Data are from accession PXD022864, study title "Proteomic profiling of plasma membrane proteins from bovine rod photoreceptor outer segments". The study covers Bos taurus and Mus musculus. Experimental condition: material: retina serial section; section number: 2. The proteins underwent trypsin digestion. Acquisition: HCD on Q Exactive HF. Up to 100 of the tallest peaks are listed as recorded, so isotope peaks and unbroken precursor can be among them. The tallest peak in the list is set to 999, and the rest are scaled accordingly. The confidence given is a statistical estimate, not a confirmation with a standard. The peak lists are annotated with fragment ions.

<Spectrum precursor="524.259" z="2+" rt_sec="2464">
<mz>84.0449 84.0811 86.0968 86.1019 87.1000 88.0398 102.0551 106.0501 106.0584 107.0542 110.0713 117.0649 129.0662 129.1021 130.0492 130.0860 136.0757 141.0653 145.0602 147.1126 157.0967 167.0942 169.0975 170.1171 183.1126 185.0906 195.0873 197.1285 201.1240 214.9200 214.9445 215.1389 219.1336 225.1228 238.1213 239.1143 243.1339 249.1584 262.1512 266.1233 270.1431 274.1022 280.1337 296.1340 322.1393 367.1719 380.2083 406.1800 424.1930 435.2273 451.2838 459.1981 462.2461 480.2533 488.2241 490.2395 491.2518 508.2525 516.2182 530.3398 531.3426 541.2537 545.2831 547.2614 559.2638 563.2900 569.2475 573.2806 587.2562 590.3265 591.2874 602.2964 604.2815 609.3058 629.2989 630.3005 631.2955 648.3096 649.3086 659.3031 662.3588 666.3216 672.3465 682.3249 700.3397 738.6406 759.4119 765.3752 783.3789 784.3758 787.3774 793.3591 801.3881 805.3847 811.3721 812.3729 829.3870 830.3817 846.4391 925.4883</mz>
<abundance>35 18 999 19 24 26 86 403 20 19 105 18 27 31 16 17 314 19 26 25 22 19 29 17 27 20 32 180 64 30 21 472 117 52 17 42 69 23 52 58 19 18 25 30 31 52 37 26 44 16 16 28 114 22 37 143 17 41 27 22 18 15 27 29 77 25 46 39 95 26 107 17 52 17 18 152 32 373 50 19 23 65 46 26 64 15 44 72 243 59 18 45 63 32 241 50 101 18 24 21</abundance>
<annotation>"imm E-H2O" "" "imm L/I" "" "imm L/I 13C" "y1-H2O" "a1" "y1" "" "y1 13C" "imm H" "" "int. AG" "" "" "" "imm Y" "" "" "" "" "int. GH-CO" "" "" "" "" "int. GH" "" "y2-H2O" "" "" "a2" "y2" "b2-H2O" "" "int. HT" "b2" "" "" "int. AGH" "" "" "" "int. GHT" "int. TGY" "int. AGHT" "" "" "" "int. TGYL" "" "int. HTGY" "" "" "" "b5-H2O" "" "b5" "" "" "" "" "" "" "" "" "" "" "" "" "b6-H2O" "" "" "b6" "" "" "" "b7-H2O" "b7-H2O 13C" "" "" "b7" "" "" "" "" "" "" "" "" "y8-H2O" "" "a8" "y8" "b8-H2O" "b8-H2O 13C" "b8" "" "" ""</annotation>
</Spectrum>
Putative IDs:
- ELAGHTGYLS (99%)
Mods: none
Molecular formula: C46H70N12O16
Monoisotopic mass: 1046.5033 Da
Order not shown by the fragments: E1-L2, A3-H5